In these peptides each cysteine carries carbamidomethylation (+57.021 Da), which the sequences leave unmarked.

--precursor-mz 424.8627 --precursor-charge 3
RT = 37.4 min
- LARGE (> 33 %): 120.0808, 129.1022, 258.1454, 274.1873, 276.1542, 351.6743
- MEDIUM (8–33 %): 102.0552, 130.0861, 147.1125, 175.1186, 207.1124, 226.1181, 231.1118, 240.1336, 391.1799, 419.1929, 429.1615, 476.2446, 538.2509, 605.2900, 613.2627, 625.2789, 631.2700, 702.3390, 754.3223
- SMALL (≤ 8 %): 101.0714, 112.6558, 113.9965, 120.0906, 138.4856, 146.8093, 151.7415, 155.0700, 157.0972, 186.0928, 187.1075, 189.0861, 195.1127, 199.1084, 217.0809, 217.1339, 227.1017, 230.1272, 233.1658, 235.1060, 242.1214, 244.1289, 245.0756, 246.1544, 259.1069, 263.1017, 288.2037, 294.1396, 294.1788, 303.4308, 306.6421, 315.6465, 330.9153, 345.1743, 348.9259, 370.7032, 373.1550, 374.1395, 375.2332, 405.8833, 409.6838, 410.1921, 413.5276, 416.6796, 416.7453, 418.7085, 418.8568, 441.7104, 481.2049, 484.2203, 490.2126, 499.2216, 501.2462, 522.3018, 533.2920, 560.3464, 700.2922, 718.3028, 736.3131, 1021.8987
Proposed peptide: QFDKESFDEK
Chance of being right: 0.99
PTMs: none | Monoisotopic mass: 1271.5670 Da | Matched intensity: 56% | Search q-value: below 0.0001 | Neutral mass: 1271.566 Da
Identified fragments: {"147.1125": "y1", "276.1542": "y2", "391.1799": "y3", "538.2509": "y4", "625.2789": "y5", "754.3223": "y6", "441.7104": "b7^2+", "499.2216": "b8^2+", "129.1022": "y1-H2O", "130.0861": "y1-NH3", "258.1454": "y2-H2O", "736.3131": "y6-H2O", "259.1069": "b2-NH3", "373.1550": "b3-H2O", "374.1395": "b3-NH3", "501.2462": "b4-H2O", "631.2700": "b5-NH3", "315.6465": "b5-H2O^2+", "718.3028": "b6-NH3", "490.2126": "b8-H2O^2+", "101.0714": "a1", "418.8568": "parent-H2O^3+", "419.1929": "parent-NH3^3+", "189.0861": "int. ES-CO", "207.1124": "int. SF-CO", "217.0809": "int. ES", "235.1060": "int. SF", "244.1289": "int. DK", "245.0756": "int. DE", "263.1017": "int. FD", "345.1743": "int. KES", "102.0552": "immonium E", "120.0808": "immonium F"}

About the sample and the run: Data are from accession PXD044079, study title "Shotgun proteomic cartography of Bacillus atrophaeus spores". The biological source of the sample is Bacillus atrophaeus ATCC 9372. Sample conditions: strain: ATCC 9372; material: spores; extract: SDS-PAGE single band, trypsin digest. Enzymatic digestion was performed using trypsin. Mass spectrometer used: Q Exactive HF.